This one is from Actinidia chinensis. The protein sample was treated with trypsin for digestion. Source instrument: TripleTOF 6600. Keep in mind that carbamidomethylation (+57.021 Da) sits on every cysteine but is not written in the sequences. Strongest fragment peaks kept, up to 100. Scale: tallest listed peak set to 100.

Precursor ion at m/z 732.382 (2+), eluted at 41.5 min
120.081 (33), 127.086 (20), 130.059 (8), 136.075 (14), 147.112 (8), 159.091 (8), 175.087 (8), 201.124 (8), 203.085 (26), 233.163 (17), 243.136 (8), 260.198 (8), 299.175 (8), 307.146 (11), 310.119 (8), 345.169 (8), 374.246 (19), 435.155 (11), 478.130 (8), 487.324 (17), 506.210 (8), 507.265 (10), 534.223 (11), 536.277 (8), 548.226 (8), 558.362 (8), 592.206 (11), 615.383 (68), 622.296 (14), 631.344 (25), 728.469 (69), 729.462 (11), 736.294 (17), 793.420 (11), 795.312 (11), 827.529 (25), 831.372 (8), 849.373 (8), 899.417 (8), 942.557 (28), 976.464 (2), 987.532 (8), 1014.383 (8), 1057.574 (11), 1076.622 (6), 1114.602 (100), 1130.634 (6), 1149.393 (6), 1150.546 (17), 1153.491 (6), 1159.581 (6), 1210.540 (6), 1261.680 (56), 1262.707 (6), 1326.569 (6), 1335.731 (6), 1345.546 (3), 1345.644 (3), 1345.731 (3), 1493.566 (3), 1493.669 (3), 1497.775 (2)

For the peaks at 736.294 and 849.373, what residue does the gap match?
With a residue mass of 113.084, leucine or isoleucine (L/I) matches the gap of 113.079.

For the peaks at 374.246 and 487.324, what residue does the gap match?
The gap amounts to 113.078; the matching residue is leucine or isoleucine (L/I) at residue mass 113.084.

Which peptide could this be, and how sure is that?
* AMFGDDVLGALNLK (0.99)

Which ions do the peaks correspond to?
147.112 -> y1, 260.198 -> y2, 374.246 -> y3, 487.324 -> y4, 558.362 -> y5, 615.383 -> y6, 728.469 -> y7, 827.529 -> y8, 942.557 -> y9, 1057.574 -> y10, 1114.602 -> y11, 1261.680 -> y12, 631.344 -> y12(2+), 203.085 -> b2, 736.294 -> b7, 849.373 -> b8, 831.372 -> b8-H2O, 175.087 -> a2, 435.155 -> int. FGDD, 120.081 -> imm. F

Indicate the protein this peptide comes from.
glucuronokinase (CEY00_Acc30597, A0A2R6P958), residues 280 to 293 (not unique: other genes encoding it, 1).

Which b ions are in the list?
b2, b7 and b8.